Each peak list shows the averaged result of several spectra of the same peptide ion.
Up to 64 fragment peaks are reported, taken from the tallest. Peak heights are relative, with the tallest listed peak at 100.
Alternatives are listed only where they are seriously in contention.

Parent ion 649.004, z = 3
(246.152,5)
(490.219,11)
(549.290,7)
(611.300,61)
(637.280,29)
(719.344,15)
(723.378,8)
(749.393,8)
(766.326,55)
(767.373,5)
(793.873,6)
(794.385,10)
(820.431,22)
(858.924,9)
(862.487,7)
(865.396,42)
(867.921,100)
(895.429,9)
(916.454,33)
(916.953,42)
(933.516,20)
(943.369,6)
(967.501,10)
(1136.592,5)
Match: IPPRPPGFAFVEFEDAR (99%)
Modified residues: none | Elemental formula: C92H133N23O24 | Monoisotopic mass: 1943.9894 Da | Bond coverage: 9 of 16 | Order not shown by the fragments: P3-F8, E14-D15, A16-R17
Identified fragments: 867.921 [y15(2+)] | 611.300 [y16(3+)] | 766.326 [y6] | 865.396 [y7] | 916.953 [y16(2+) isotope] | 916.454 [y16(2+)] | 637.280 [y5] | 933.516 [b9] | 490.219 [y4] | 858.924 [y15-H2O(2+)] | 862.487 [b8] | 246.152 [y2]

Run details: Organism(s): Zea mays. Precursor fragmentation: CID.